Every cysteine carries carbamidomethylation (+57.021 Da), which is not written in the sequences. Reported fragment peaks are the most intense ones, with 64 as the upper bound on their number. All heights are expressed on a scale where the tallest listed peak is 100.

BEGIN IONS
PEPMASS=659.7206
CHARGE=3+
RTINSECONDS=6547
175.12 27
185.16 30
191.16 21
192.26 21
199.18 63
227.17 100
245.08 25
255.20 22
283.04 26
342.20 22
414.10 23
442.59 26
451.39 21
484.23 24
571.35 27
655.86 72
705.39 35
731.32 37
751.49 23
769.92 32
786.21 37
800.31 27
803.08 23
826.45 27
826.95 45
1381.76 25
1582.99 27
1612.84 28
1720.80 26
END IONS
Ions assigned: y1 = 175.12, y5 = 571.35, y12^2+ = 655.86, y13^2+ = 705.39, y14^2+ = 769.92, y15^2+ = 826.45, b2 = 227.17, a2 = 199.18, int VLE = 342.20, y15^2+ M+1 = 826.95
Putative IDs: {"LLVLEVPGVSENRPSVLR": "90%"}
Formula: C88H153N25O26 | Error: -1.0 ppm | Explained intensity: 48% | Bond coverage: 7 of 17 | Organism: Sparus aurata | Order not fixed by the main ion series: P7-R13, P14-L17

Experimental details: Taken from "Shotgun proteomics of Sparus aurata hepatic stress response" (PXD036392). The sample under study is from Sparus aurata. The peptides come from proteins digested with trypsin. Source instrument: Q Exactive.